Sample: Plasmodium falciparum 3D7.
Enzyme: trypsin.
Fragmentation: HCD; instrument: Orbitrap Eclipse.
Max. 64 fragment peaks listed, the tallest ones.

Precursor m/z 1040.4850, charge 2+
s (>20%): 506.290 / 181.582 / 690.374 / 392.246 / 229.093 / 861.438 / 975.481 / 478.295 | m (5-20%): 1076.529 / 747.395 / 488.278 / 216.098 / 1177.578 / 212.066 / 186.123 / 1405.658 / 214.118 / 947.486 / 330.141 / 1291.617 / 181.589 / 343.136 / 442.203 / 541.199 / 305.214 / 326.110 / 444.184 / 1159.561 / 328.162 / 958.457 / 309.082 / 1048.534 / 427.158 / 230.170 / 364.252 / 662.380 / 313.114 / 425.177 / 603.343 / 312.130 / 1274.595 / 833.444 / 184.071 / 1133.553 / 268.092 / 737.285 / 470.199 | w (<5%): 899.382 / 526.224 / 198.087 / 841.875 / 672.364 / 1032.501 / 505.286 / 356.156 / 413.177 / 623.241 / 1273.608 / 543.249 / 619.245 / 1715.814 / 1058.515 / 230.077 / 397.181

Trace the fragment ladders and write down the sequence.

The uncharged mass of the precursor at m/z 1040.4850 (2+) is 2078.955 Da.

b ions, from the N-terminus, starting at a proton (1.007):
b1 392.246: +391.239 = S with the terminal +304.21
b2 506.290: +114.044 = N
b3 603.343: +97.053 = P
b4 690.374: +87.031 = S
b5 747.395: +57.021 = G
b6 861.438: +114.043 = N
b7 975.481: +114.043 = N
b8 1076.529: +101.048 = T
b9 1177.578: +101.049 = T
b10 1291.617: +114.039 = N
b11 1405.658: +114.041 = N
Delta mass, final b ion to full peptide (MH+ minus water): 656.29 = a stretch of undetermined residues

Result: [+304.2071]-SNPSGNNTTNN{656.29}, incomplete where a mass is shown.

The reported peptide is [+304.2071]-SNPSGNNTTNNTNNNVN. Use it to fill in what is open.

TNNNVN accounts for the 656.29 gap (calc. 656.288).
Calculated mass 2078.954 Da; observed 2078.955 Da.

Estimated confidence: 99%
Peak assignments: 392.246 [b1] | 506.290 [b2] | 603.343 [b3] | 690.374 [b4] | 747.395 [b5] | 861.438 [b6] | 975.481 [b7] | 1076.529 [b8] | 1177.578 [b9] | 1291.617 [b10] | 1405.658 [b11] | 214.118 [y2-H2O] | 328.162 [y3-H2O] | 442.203 [y4-H2O] | 488.278 [b2-H2O] | 672.364 [b4-H2O] | 958.457 [b7-NH3] | 1058.515 [b8-H2O] | 1159.561 [b9-H2O] | 1273.608 [b10-H2O] | 1274.595 [b10-NH3] | 364.252 [a1] | 478.295 [a2] | 662.380 [a4] | 833.444 [a6] | 947.486 [a7] | 1048.534 [a8] | 198.087 [internal NT-H2O] | 216.098 [internal NT] | 229.093 [internal NN] | 312.130 [internal NNT-H2O] | 330.141 [internal NNT] | 343.136 [internal NNN] | 356.156 [internal NPSG] | 444.184 [internal NNTN] | 470.199 [internal PSGNN] | 305.214 [tag ion]